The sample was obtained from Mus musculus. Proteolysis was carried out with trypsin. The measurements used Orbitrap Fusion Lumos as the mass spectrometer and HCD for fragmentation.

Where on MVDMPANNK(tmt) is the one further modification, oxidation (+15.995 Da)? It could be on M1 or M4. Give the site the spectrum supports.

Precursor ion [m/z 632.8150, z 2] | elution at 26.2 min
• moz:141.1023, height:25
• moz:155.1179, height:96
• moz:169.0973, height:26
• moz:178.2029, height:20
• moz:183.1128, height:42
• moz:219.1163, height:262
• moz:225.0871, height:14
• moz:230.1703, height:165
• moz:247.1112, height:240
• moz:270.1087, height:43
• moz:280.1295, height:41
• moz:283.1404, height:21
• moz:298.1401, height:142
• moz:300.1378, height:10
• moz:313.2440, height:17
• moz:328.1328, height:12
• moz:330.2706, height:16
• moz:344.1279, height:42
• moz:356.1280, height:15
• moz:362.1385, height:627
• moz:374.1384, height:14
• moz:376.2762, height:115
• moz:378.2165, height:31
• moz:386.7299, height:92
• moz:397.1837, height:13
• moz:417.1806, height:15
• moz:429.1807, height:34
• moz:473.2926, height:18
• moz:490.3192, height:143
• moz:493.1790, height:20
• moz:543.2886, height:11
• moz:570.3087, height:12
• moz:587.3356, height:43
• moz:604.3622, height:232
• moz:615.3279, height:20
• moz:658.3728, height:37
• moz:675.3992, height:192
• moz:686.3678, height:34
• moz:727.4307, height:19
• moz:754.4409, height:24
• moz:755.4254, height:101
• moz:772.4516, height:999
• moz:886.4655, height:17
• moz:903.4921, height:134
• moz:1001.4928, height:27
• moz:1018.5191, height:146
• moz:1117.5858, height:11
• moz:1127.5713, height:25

The modification must be on M1, not on M4, to fit b2 at 247.1112, b3 at 362.1385 and y7 at 1018.5191. Modified at M1: M(ox)VDMPANNK(tmt).

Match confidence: 0.99
Ion assignments: [(141.1023, "PA-CO internal"), (169.0973, "PA internal"), (183.1128, "b2-CH4SO"), (219.1163, "a2"), (230.1703, "cleaved tag"), (247.1112, "b2"), (283.1404, "PAN internal"), (298.1401, "b3-CH4SO"), (300.1378, "MPA internal"), (344.1279, "b3-H2O"), (362.1385, "b3"), (376.2762, "y1"), (378.2165, "y5-NH3++"), (386.7299, "y5++"), (397.1837, "PANN internal"), (429.1807, "b4-CH4SO"), (473.2926, "y2-NH3"), (490.3192, "y2"), (493.1790, "b4"), (587.3356, "y3-NH3"), (604.3622, "y3"), (658.3728, "y4-NH3"), (675.3992, "y4"), (755.4254, "y5-NH3"), (772.4516, "y5"), (886.4655, "y6-NH3"), (903.4921, "y6"), (1001.4928, "y7-NH3"), (1018.5191, "y7"), (1117.5858, "y8")]